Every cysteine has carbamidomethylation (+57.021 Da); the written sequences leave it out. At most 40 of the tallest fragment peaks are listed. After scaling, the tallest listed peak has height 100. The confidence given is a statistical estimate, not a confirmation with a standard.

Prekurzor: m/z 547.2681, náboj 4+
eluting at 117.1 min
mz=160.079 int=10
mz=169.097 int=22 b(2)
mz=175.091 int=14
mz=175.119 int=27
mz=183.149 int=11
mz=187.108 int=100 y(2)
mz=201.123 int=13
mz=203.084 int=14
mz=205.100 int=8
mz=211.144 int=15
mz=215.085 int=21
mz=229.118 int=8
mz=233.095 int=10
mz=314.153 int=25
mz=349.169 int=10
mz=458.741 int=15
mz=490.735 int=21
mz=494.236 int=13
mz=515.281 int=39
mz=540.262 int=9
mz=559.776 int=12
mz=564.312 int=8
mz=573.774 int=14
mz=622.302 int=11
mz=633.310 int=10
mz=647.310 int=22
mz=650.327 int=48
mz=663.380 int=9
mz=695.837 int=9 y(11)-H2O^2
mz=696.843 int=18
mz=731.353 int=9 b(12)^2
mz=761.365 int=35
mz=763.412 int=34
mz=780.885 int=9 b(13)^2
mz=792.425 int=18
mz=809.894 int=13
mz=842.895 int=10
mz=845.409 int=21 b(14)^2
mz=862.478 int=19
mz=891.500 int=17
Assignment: APPVEHFDRQHFVEYFPA
How sure: 90%
Mods: none
Theoretical neutral mass: 2185.0381 Da
Mass error: +2.4 ppm
Explained intensity: 23%
Species: Caenorhabditis elegans
Specificity: one end was not made by the enzyme
Residues whose order the peaks leave open: A1-P2, P3-F12, Y15-F16, P17-A18

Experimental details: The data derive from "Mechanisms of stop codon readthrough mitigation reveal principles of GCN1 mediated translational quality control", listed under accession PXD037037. Species in the dataset: Caenorhabditis elegans and Homo sapiens. The peptides come from proteins digested with trypsin. Run on Q Exactive HF, fragmented with HCD.